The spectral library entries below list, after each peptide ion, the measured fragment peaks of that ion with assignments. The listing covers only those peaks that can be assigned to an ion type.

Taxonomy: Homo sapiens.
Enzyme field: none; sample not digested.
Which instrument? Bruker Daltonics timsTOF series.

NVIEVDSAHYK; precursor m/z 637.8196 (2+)
ion 274.098: 1 "internal DSA"
ion 301.122: 2 "internal HY"
ion 310.170: 2 "y2"
ion 327.197: 3 "b3"
ion 401.194: 2 "y7-H2O^2+"
ion 447.222: 7 "y3"
ion 456.232: 9 "b4"
ion 518.267: 4 "y4"
ion 605.296: 11 "y5"
ion 629.312: 2 "parent-NH3^2+"
ion 720.325: 22 "y6"
ion 801.375: 2 "y7-H2O"
ion 819.394: 50 "y7"
ion 930.427: 8 "y8-H2O"
ion 948.433: 74 "y8"
ion 965.460: 2 "b9"
ion 1043.511: 5 "y9-H2O"
ion 1061.514: 100 "y9"
ion 1160.582: 2 "y10"
ion 1274.614: 8 "parent"
Assignment confidence: secure

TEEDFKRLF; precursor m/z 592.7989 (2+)
ion 360.145: 3 "b3"
ion 435.268: 4 "y3"
ion 475.156: 3 "b4"
ion 510.262: 6 "b8^2+"
ion 563.358: 12 "y4"
ion 583.786: 5 "parent-H2O^2+"
ion 710.429: 19 "y5"
ion 807.428: 2 "y6-H2O"
ion 808.431: 3 "y6-NH3"
ion 825.457: 26 "y6"
ion 906.427: 3 "b7"
ion 936.495: 13 "y7-H2O"
ion 954.500: 42 "y7"
ion 1083.530: 6 "y8"
ion 1184.595: 100 "parent"
ion 1185.618: 40 "parent iso1"
Assignment confidence: secure

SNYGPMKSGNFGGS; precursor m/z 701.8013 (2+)
ion 349.142: 5 "y4-H2O"
ion 365.140: 14 "b3"
ion 367.154: 7 "y4"
ion 422.162: 10 "b4"
ion 502.186: 5 "b5-NH3"
ion 519.730: 5 "y11^2+"
ion 538.216: 4 "y6"
ion 615.282: 9 "internal PMKSGN"
ion 625.253: 12 "y7"
ion 633.231: 6 "b6-NH3"
ion 650.258: 4 "b6"
ion 692.792: 8 "parent-H2O^2+"
ion 735.331: 4 "y8-H2O"
ion 753.345: 30 "y8"
ion 865.382: 5 "b8"
ion 905.378: 4 "b9-NH3"
ion 922.401: 5 "b9"
ion 963.420: 7 "y10-H2O"
ion 981.441: 83 "y10"
ion 1019.417: 15 "b10-NH3"
ion 1021.433: 16 "y11-NH3"
ion 1036.444: 32 "b10"
ion 1038.462: 100 "y11"
ion 1155.502: 12 "a11"
ion 1166.491: 15 "b11-NH3"
ion 1183.515: 34 "b11"
ion 1201.523: 41 "y12"
ion 1223.526: 15 "b12-NH3"
ion 1240.538: 12 "b12"
ion 1280.525: 13 "b13-NH3"
ion 1297.562: 12 "b13"
ion 1402.594: 26 "parent"
Assignment confidence: secure

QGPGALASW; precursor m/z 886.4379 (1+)
ion 292.124: 4 "y2"
ion 323.130: 26 "b4-NH3"
ion 339.197: 6 "internal PGAL"
ion 363.172: 3 "y3"
ion 394.168: 57 "b5-NH3"
ion 410.231: 7 "internal PGALA"
ion 411.200: 11 "b5"
ion 458.233: 7 "y4-H2O"
ion 476.240: 5 "y4"
ion 496.283: 7 "a6"
ion 506.264: 8 "b6-H2O"
ion 507.250: 47 "b6-NH3"
ion 524.281: 23 "b6"
ion 547.295: 3 "y5"
ion 577.303: 17 "b7-H2O"
ion 578.289: 32 "b7-NH3"
ion 595.316: 31 "b7"
ion 604.296: 3 "y6"
ion 664.336: 19 "b8-H2O"
ion 665.322: 10 "b8-NH3"
ion 682.347: 26 "b8"
ion 701.356: 68 "y7"
ion 740.375: 3 "y8-H2O"
ion 758.382: 14 "y8"
ion 868.425: 100 "parent-H2O"
Assignment confidence: secure

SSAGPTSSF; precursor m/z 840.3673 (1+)
ion 303.125: 7 "b4"
ion 373.165: 7 "internal PTSS"
ion 483.213: 19 "b6-H2O"
ion 501.224: 21 "b6"
ion 520.236: 11 "y5-H2O"
ion 538.245: 100 "y5"
ion 560.262: 17 "a7"
ion 570.250: 39 "b7-H2O"
ion 577.246: 16 "y6-H2O"
ion 578.257: 8 "y6-H2O iso1"
ion 588.251: 21 "b7"
ion 595.267: 97 "y6"
ion 648.292: 13 "y7-H2O"
ion 657.277: 14 "b8-H2O"
ion 666.304: 42 "y7"
ion 675.294: 22 "b8"
ion 753.333: 16 "y8"
ion 822.354: 16 "parent-H2O"
Assignment confidence: secure

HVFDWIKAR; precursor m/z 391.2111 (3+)
ion 209.133: 15 "a2"
ion 244.167: 9 "y4^2+"
ion 366.186: 17 "b3-H2O"
ion 374.247: 100 "y3"
ion 384.204: 7 "b3"
ion 468.260: 16 "y7^2+"
ion 470.306: 7 "y4-NH3"
ion 487.326: 60 "y4"
ion 499.221: 20 "b4"
ion 543.280: 7 "internal DWIK"
ion 673.422: 4 "y5"
ion 771.407: 27 "y6-NH3"
Assignment confidence: secure